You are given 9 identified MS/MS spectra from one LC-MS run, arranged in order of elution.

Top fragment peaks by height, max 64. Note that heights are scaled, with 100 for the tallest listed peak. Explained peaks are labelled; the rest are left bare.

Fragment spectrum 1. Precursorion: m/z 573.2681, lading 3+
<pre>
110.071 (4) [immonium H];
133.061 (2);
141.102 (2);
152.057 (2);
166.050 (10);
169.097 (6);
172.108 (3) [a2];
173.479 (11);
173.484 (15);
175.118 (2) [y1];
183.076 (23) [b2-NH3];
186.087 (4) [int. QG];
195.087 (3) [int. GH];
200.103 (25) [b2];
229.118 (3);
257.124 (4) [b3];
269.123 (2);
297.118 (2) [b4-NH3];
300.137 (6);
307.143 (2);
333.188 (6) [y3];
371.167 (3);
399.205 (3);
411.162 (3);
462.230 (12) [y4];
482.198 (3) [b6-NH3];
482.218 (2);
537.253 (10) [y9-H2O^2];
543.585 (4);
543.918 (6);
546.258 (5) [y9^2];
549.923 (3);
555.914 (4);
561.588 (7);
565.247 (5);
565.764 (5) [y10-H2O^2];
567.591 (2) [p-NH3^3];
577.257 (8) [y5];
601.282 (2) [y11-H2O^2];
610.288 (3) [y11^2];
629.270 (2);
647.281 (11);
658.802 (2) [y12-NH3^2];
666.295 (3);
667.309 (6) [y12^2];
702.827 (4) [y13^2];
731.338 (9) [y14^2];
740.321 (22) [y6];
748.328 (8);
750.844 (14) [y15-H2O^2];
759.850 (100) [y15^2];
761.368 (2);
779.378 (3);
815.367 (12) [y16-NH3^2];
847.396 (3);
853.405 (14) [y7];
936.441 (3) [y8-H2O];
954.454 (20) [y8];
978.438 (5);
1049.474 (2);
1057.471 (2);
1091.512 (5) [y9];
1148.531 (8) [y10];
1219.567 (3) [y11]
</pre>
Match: AQGGANAGHTIYDETGR (firm, 99%)
Theoretical neutral mass: 1716.7816 Da
Precursor error: +0.5 ppm
Cleavages seen: 14 of 16
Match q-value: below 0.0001

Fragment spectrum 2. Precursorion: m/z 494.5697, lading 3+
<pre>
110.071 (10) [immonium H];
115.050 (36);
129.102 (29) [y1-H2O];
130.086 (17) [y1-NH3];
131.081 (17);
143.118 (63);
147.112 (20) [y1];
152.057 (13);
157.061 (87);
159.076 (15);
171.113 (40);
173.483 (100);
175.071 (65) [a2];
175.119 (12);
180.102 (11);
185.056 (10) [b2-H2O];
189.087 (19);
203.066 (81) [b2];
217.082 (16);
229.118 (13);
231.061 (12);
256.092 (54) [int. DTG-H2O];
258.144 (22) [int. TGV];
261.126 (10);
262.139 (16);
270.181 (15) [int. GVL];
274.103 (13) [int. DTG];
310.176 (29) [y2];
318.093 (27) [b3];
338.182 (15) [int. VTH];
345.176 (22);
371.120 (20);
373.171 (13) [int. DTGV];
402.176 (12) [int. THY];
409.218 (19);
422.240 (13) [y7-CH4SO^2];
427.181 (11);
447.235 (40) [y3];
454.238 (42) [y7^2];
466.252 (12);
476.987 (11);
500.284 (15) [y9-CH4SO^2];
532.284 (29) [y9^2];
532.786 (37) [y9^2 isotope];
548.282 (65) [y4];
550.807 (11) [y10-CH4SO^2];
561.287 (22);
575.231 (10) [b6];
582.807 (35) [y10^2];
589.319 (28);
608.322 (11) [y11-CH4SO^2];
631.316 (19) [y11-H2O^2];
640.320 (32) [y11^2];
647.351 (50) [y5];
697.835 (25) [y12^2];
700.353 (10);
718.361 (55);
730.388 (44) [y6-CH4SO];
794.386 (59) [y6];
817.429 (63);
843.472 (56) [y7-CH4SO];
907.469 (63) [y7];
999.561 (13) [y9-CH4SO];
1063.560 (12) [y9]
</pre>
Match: SDDTGVLM(ox)VTHYK (firm, 99%)
Theoretical neutral mass: 1480.6868 Da
Precursor error: +0.3 ppm
Cleavages seen: 11 of 12
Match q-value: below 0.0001

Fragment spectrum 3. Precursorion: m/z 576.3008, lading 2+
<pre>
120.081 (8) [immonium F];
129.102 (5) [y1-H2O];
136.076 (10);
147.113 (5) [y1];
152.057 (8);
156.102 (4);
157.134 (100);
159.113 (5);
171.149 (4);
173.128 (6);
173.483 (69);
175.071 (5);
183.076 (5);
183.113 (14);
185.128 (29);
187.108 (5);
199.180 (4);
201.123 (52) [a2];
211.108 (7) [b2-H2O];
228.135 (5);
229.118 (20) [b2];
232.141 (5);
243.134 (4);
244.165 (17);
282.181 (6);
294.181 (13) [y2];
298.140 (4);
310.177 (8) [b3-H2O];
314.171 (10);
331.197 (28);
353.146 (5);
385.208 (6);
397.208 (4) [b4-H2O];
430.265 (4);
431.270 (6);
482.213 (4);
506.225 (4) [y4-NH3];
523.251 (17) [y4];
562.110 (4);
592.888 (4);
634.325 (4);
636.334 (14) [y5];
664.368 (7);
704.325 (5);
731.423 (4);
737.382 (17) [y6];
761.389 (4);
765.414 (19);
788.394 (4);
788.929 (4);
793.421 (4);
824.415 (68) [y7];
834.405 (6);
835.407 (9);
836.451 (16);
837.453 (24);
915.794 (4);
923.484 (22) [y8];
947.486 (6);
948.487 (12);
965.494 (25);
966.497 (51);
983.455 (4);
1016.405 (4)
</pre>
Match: EVVSTINDFK (firm, 99%)
Theoretical neutral mass: 1150.5870 Da
Precursor error: +0.0 ppm
Cleavages seen: 7 of 9
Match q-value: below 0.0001
Probable second peptide in the scan: AIEATSFVSPK [z=2] - b2 185.128, y2 244.165, b3 314.171, y3 331.197, b4 385.208, y4 430.265, y6 664.368, y7 765.414, y8 836.451, y9 965.494

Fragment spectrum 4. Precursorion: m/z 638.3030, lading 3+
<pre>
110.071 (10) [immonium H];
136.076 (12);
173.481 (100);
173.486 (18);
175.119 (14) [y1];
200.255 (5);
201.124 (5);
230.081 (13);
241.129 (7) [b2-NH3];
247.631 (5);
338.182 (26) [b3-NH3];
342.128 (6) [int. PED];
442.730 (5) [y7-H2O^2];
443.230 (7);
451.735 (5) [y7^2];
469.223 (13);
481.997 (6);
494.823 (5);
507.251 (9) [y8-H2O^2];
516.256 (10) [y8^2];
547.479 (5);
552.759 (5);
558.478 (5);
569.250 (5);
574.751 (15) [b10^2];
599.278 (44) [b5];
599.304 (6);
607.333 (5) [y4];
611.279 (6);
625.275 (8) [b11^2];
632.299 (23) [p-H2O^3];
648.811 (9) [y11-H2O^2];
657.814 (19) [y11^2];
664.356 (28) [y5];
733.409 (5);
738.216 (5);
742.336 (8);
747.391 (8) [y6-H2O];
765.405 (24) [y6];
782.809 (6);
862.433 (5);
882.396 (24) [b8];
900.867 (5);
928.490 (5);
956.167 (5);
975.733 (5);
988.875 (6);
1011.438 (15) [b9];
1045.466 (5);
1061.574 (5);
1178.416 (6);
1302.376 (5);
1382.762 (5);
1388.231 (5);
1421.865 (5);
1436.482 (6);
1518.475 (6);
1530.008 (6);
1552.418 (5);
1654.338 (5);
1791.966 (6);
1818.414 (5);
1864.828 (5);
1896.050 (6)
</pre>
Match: TRPEDPADEHTGWVFR (good, 90%)
Theoretical neutral mass: 1911.8864 Da
Precursor error: +0.4 ppm
Cleavages seen: 7 of 15
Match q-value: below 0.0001

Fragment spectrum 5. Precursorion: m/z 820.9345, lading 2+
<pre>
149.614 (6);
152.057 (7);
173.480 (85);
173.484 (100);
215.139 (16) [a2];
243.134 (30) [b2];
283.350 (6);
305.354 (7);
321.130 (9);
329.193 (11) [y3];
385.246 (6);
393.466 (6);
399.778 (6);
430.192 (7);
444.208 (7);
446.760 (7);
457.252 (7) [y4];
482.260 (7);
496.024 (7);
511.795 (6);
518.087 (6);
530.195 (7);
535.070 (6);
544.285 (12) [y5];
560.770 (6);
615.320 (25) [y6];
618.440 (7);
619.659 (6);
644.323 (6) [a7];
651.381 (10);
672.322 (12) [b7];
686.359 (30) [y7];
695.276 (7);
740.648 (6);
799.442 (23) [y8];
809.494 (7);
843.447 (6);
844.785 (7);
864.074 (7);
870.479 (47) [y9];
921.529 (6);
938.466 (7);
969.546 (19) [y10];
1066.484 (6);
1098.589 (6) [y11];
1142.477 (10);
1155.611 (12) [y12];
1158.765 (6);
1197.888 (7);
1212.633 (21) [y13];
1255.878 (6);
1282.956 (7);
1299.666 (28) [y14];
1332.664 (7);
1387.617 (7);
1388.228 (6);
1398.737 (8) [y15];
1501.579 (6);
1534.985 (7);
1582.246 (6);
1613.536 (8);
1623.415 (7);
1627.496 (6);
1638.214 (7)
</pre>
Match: LEVSGGEVALAASQGPR (firm, 99%)
Theoretical neutral mass: 1639.8529 Da
Precursor error: +0.9 ppm
Cleavages seen: 13 of 16
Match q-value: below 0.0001

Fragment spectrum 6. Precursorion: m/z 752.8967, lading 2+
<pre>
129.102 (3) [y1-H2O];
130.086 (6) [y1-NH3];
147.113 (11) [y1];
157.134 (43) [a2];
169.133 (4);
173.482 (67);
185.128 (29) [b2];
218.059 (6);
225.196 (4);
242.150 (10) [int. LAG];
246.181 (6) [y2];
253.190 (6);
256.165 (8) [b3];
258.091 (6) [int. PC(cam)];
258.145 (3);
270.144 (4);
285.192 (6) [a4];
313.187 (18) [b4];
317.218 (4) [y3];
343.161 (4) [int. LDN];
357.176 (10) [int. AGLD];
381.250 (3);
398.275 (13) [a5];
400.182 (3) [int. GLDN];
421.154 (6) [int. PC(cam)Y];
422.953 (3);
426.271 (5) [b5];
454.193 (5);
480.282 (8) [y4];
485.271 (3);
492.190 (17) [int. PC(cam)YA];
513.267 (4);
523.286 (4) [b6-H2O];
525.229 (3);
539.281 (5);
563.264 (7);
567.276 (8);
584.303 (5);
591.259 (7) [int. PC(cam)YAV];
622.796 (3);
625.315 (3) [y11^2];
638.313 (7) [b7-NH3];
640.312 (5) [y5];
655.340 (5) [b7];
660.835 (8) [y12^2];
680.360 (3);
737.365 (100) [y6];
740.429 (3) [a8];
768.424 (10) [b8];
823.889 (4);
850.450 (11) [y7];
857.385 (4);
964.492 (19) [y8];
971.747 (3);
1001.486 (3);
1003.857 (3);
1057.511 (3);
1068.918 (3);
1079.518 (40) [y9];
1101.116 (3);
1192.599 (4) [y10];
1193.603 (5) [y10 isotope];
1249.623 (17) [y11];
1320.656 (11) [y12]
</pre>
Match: ALAGLDNLPC(cam)YAVK (firm, 99%)
Theoretical neutral mass: 1503.7756 Da
Precursor error: +2.2 ppm
Cleavages seen: 12 of 13
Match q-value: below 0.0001

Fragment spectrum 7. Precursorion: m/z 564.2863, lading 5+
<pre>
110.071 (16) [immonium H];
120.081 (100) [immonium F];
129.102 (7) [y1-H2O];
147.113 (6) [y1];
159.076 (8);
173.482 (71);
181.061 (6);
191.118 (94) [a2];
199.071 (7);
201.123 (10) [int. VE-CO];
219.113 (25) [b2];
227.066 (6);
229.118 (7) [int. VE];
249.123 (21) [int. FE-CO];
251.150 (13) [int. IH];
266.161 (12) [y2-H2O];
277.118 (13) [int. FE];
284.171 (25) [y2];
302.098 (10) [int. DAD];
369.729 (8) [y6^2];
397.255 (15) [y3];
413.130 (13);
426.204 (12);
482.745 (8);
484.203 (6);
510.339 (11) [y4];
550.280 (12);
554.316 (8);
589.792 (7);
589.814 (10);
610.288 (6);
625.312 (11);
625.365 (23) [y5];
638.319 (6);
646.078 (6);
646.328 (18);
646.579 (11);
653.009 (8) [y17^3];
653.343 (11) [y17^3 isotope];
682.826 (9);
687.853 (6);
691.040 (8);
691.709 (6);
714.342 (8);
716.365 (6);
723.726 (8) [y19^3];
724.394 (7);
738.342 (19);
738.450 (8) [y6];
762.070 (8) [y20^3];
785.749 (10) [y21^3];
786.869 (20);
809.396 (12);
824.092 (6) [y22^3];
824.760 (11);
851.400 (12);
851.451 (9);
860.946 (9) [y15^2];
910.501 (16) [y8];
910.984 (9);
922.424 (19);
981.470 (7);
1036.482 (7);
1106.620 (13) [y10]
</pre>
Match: AFEDADVIHVEDRVDPVGDLDIIHK (firm, 99%)
Theoretical neutral mass: 2816.3981 Da
Precursor error: -1.1 ppm
Cleavages seen: 15 of 24
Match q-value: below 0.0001

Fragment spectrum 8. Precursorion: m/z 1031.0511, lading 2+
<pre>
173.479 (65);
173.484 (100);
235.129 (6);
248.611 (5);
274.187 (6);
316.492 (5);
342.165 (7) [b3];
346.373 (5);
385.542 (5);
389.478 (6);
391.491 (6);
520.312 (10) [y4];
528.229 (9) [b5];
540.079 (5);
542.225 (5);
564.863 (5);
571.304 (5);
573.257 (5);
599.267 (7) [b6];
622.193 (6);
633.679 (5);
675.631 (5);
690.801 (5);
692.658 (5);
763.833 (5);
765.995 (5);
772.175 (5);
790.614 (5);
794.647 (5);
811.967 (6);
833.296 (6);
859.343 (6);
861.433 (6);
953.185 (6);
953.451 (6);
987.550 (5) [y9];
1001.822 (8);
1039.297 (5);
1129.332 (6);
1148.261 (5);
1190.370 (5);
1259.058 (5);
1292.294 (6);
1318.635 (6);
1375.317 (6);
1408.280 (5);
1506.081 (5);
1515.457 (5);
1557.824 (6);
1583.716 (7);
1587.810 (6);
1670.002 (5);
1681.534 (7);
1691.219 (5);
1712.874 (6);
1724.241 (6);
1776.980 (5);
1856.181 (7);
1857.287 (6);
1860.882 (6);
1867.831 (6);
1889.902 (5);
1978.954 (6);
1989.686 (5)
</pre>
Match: (ac)-ADLEGALSFKPSPSVPLYK (good, 90%)
Theoretical neutral mass: 2060.0830 Da
Precursor error: +2.2 ppm
Cleavages seen: 5 of 18
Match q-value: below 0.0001

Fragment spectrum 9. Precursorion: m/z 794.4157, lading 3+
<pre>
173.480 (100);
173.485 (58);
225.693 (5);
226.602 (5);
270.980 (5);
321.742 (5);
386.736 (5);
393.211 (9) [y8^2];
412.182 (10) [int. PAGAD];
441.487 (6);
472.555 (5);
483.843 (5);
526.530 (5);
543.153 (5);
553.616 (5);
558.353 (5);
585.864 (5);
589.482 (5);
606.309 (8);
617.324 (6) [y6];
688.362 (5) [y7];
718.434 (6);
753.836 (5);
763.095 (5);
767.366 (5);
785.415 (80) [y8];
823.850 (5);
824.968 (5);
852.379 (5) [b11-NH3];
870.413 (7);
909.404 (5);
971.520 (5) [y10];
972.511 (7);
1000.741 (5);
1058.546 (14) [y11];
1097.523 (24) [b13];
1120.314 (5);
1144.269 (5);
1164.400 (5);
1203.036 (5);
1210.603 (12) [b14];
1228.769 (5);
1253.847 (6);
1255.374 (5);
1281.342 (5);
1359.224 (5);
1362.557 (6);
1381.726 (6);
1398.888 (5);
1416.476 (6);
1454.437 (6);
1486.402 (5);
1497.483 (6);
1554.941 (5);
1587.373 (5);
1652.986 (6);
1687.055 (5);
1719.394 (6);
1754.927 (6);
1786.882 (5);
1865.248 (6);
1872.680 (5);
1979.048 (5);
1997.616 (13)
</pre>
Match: GGGGGLDNAGLVELLSSVPAGADLNK (good, 90%)
Theoretical neutral mass: 2380.2234 Da
Precursor error: +0.8 ppm
Cleavages seen: 7 of 25
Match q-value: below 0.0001

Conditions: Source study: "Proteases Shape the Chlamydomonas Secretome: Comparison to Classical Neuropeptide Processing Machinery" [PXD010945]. The specimen is from Chlamydomonas reinhardtii. Soluble secretome of mating Chlamydomonas reinhardtii gametes (plus and minus mixed) was analysed to find proteases and cleaved extracellular matrix proteins such as pherophorins. Proteins were fractionated by SDS-PAGE gel slices and identified by LC-MS/MS. Runs are replicate secretome preparations without a comparison between conditions. Experimental condition: material: soluble secretome of mating gametes; extract: SDS-PAGE gel slice, tryptic digest. enzyme=trypsin. Fragmentation: HCD; instrument: Orbitrap Fusion.